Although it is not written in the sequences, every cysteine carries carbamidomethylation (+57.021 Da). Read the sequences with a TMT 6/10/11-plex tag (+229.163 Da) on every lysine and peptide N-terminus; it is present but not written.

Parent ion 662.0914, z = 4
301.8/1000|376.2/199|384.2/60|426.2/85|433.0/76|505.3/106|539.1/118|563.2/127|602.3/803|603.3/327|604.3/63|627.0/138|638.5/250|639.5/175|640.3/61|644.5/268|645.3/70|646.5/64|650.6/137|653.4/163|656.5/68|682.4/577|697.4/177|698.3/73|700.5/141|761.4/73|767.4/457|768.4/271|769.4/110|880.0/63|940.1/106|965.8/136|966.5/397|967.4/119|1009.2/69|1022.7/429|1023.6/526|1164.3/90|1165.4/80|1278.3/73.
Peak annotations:
y1 376.2
y2 505.3
y3 602.3
y3++ 301.8
y11++ 761.4
y14++ 940.1
b2 426.2
b4 638.5
b5 767.4
b5++ 384.2
b9++ 627.0
b10++ 700.5
b13++ 880.0
b15++ 965.8
b16++ 1022.7
y10++ or y4-H2O 697.4
y3 M+1 603.3
b5 M+1 768.4
Top candidate: PVIVEPMEQFDDEDGLPEK (high, 99%)
Modifications: only the fixed ones
Molecular formula: C112[13C]8H187N23[15N]2O39S
Precursor error: +0.6 ppm
Bond coverage: 11 of 18
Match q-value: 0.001
Protein match: Paraspeckle component 1 (PSPC1, Q8WXF1)
Position in protein: 229-247
Organism: Homo sapiens
Order not fixed by the main ion series: P1-V2, I3-V4, P6-E8, D11-E13, D14-G15

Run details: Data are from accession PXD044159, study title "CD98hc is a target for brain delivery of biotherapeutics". The sample was obtained from Homo sapiens. The study engineers an Fc-based transport vehicle binding CD98hc (SLC3A2) to carry antibodies across the blood-brain barrier, and characterises its kinetics and biodistribution in knock-in mice and cynomolgus monkeys. These runs are TMT-multiplexed proteomics of isolated brain vessels (capillaries), likely used to profile membrane transporter targets such as CD98hc at the blood-brain barrier. The runs are two TMT sets, each split into 8 high-pH fractions. The sample was digested using trypsin. The instrument was Orbitrap Fusion, and the fragmentation method was CID. Fragment tolerance: 0.5 m/z.